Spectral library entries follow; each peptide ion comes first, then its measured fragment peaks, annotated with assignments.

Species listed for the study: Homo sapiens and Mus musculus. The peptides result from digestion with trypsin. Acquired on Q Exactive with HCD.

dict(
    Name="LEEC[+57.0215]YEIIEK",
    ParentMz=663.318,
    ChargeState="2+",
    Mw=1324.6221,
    ions=[(101.071, 23), (102.055, 32, "imm. E"), (110.072, 39), (115.087, 10), (120.081, 37), (129.066, 15), (129.102, 100, "y1-H2O+"), (130.087, 25, "y1-NH3+"), (133.043, 12, "imm. C(cam)"), (136.076, 63, "imm. Y"), (147.113, 32, "y1+"), (159.092, 14), (169.134, 11), (173.129, 17), (175.119, 36), (185.165, 11), (187.144, 10), (197.129, 10), (201.124, 20), (215.139, 67, "a2+"), (226.119, 13), (240.134, 11), (243.134, 37, "b2+"), (258.145, 19, "y2-H2O+"), (261.123, 12), (276.156, 15, "y2+"), (389.241, 13, "y3+"), (502.322, 10, "y4+"), (594.334, 10), (644.345, 12), (645.323, 22), (646.343, 17), (655.330, 15), (655.849, 10), (716.406, 15), (794.428, 13, "y6+"), (954.460, 16, "y7+"), (969.495, 12), (987.477, 9), (1083.504, 25, "y8+")]
)
Assignment confidence: near certain, 99%

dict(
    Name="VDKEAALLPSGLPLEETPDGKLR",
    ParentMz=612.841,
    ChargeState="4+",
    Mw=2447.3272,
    ions=[(173.128, 39), (175.121, 41, "y1+"), (183.149, 36, "internal LP-CO"), (185.093, 26, "internal PS"), (187.144, 45), (199.180, 30), (201.123, 96), (211.144, 27, "internal LP"), (215.139, 37, "internal LE-CO"), (229.118, 42), (242.114, 45, "internal PSG"), (243.134, 34, "internal LE"), (318.131, 24), (327.203, 53), (343.203, 32, "b3+"), (353.182, 23), (355.198, 44, "b7-H2O++"), (371.192, 24), (473.317, 29, "y4+"), (524.243, 24), (536.959, 52, "y15+++"), (627.838, 100, "y11++"), (678.308, 31), (685.400, 72, "y6+"), (727.399, 97, "b7+"), (747.407, 27, "y14-H2O++"), (756.415, 31, "y14++"), (786.440, 24, "y7+"), (791.382, 32), (792.396, 24), (804.931, 80, "y15++"), (809.395, 30), (840.490, 28, "b8+"), (896.415, 27), (915.488, 25, "y8+"), (997.455, 26), (1019.509, 36), (1020.508, 48), (1044.537, 24, "y9+"), (1254.673, 88, "y11+")]
)
Assignment confidence: near certain, 99%

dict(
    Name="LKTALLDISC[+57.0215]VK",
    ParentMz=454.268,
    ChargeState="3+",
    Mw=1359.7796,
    ions=[(102.055, 19), (104.053, 16), (110.072, 38), (120.081, 87), (129.102, 100, "y1-H2O+"), (130.086, 25, "y1-NH3+"), (136.076, 65), (143.118, 14), (147.113, 35, "y1+"), (159.092, 16), (169.133, 24), (173.092, 12), (173.128, 12), (175.119, 59), (201.124, 59), (217.137, 23), (229.118, 28), (233.165, 24), (246.182, 18, "y2+"), (248.072, 15), (256.128, 12), (258.144, 17), (286.175, 20, "internal TAL"), (288.204, 26), (406.212, 19, "y3+"), (414.270, 14, "b4+"), (435.251, 15), (442.264, 22), (493.244, 97, "y4+"), (527.355, 29, "b5+"), (606.327, 41, "y5+"), (615.800, 12), (624.303, 15), (644.378, 22), (660.366, 21), (697.331, 13), (705.845, 22), (706.343, 30), (721.354, 61, "y6+"), (755.465, 16, "b7+")]
)
Assignment confidence: near certain, 99%

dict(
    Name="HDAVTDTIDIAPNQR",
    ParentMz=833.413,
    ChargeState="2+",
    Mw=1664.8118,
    ions=[(129.102, 44), (175.119, 47, "y1+"), (187.071, 33), (228.135, 32), (253.093, 69, "b2+"), (272.172, 20), (286.139, 22, "internal DAV"), (324.130, 37, "b3+"), (330.114, 20), (423.199, 43, "b4+"), (436.231, 29), (514.270, 28, "y4+"), (554.257, 21), (585.309, 29, "y5+"), (599.857, 75), (698.397, 32, "y6+"), (721.335, 42), (722.352, 20), (734.371, 35), (813.417, 25, "y7+"), (814.427, 25, "y7+ isotope"), (823.899, 22), (824.410, 28, "precursor-H2O++"), (824.908, 37, "precursor-NH3++"), (862.425, 24), (919.448, 100), (947.503, 25), (1027.557, 26, "y9+"), (1032.534, 60), (1108.473, 20), (1110.574, 54), (1142.576, 24, "y10+"), (1179.567, 32), (1186.604, 31), (1209.638, 20), (1243.622, 65, "y11+"), (1250.607, 42), (1413.743, 37, "y13+"), (1436.642, 20), (1528.762, 22, "y14+")]
)
Assignment confidence: near certain, 99%